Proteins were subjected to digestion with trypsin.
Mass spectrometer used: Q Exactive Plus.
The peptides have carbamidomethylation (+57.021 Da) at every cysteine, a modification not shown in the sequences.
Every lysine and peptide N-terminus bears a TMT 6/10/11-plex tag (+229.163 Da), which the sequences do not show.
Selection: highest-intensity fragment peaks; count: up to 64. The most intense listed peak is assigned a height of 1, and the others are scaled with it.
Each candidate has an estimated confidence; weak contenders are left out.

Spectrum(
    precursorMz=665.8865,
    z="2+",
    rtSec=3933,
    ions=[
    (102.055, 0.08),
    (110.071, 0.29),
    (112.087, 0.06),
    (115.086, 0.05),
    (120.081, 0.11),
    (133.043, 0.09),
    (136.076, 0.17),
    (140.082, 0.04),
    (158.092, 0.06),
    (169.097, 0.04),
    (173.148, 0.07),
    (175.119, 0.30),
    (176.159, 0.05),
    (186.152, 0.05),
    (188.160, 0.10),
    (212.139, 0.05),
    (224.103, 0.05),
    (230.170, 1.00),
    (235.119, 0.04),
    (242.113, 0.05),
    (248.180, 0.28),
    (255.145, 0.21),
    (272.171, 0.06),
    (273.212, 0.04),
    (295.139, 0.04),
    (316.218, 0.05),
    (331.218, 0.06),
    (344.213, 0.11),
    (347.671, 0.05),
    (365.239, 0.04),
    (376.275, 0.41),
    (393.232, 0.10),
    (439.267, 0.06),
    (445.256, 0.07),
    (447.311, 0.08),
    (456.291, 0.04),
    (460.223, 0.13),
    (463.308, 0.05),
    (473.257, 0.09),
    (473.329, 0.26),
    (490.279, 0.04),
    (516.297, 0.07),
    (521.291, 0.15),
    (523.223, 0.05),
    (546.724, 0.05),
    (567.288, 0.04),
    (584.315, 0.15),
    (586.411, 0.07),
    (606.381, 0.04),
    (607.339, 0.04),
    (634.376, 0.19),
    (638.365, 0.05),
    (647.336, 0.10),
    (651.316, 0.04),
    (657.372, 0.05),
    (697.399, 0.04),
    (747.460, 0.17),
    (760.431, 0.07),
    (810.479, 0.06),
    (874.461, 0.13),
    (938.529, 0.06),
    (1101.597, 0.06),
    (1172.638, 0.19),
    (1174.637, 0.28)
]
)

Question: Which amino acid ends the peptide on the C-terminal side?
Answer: R, that is, arginine.

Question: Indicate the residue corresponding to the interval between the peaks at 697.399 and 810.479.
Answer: Peak-to-peak difference 113.080; matches leucine or isoleucine (L/I), residue mass 113.084.

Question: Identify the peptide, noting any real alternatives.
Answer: YQLIPGSAPR - 99%

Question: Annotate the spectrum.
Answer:
230.170	cleaved tag
175.119	y1
255.145	y2-NH3
634.376	b3
136.076	Y immonium
747.460	b4
584.315	y6
521.291	b2
393.232	b1
158.092	y1-NH3
272.171	y2
112.087	R-NH3 immonium
810.479	y8
242.113	internal-PGS
657.372	precursor-NH3^2
224.103	internal-PGS-H2O
365.239	a1
567.288	y6-NH3
606.381	a3
697.399	y7

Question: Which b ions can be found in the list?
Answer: b1, b2, b3 and b4.

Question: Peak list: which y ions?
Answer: y1, y2, y6, y7 and y8.

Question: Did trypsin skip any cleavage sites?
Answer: It has none.